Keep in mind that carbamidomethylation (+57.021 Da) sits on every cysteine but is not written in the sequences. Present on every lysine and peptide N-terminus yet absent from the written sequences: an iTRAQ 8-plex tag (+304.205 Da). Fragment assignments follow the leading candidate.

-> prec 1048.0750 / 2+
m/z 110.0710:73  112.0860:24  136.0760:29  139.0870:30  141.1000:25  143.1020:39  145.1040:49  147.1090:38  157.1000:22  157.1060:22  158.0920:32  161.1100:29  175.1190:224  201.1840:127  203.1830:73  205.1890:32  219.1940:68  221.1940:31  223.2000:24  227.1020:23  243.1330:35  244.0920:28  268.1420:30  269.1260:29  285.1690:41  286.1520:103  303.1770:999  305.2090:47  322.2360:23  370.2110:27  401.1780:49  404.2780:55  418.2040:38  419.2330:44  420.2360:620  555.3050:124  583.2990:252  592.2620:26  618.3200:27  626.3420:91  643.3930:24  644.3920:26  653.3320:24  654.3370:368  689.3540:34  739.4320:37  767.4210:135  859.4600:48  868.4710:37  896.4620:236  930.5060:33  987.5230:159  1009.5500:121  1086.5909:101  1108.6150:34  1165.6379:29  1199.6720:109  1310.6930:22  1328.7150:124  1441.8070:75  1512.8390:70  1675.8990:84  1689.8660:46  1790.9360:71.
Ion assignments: imm(R-NH3) = 112.0860 | imm(Y) = 136.0760 | y1-NH3 = 158.0920 | y1 = 175.1190 | int IE = 243.1330 | int DQ = 244.0920 | y2-H2O = 285.1690 | y2-NH3 = 286.1520 | y2 = 303.1770 | y3-NH3 = 401.1780 | y3 = 418.2040 | b1 = 420.2360 | a2 = 555.3050 | b2 = 583.2990 | y5 = 618.3200 | a3 = 626.3420 | b3 = 654.3370 | y6 = 689.3540 | a4 = 739.4320 | b4 = 767.4210 | y8 = 859.4600 | a5 = 868.4710 | b5 = 896.4620 | y9 = 930.5060 | y10 = 987.5230 | b6 = 1009.5500 | y11 = 1086.5909 | b7 = 1108.6150 | b8 = 1165.6379 | y12 = 1199.6720 | y13-H2O = 1310.6930 | y13 = 1328.7150 | y14 = 1441.8070 | y15 = 1512.8390 | y16 = 1675.8990
Best match: DYAIELVGAGLATVDQR
Confidence in the match: 99%
PTMs: only the fixed ones | Molecular formula: C85[13C]7H151N24[15N]O30 | Calculated monoisotopic mass: 2094.1264 Da | Mass error: +4.3 ppm | Matched intensity: 80% | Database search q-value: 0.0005 | From protein: TNase-like domain-containing protein (PHATRDRAFT_50440, B7GE46) | Location: 659-675 | Organism: Phaeodactylum tricornutum

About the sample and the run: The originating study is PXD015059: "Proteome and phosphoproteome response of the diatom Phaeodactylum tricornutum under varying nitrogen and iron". The biological material was derived from Phaeodactylum tricornutum. The proteins had been digested by trypsin. Acquisition was done on LTQ Orbitrap Velos.